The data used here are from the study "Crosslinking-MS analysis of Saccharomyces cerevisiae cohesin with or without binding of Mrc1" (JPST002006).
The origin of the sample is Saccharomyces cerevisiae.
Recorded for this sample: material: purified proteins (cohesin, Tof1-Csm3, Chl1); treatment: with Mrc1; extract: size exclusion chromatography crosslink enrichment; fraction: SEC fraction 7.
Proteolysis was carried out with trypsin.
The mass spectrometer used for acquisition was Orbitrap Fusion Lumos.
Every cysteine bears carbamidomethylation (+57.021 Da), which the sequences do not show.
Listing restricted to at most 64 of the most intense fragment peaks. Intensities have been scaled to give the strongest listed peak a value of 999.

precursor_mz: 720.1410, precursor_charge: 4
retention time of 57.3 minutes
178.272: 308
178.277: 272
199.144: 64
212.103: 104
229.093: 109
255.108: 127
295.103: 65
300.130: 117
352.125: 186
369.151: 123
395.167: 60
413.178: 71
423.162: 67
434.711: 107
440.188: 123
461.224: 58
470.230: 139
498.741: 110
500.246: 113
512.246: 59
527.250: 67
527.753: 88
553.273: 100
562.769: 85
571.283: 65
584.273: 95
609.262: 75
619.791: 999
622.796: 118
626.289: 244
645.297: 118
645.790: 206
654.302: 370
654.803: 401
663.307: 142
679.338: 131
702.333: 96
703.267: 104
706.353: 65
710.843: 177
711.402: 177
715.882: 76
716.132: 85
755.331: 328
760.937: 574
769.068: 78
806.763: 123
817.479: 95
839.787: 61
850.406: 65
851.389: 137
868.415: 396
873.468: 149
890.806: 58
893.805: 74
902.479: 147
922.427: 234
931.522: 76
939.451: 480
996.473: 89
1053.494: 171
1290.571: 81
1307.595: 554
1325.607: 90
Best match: VVNKNESSSANNIVTSAGFELSKLLQK
Posterior probability: 60%
Ion assignments:
199.144 b2
622.796 b12²⁺
679.338 b13²⁺
711.402 y13²⁺
715.882 parent-NH3⁴⁺
716.132 parent-NH3⁴⁺+i
760.937 y14²⁺
817.479 y15²⁺
893.805 y25³⁺
931.522 y17²⁺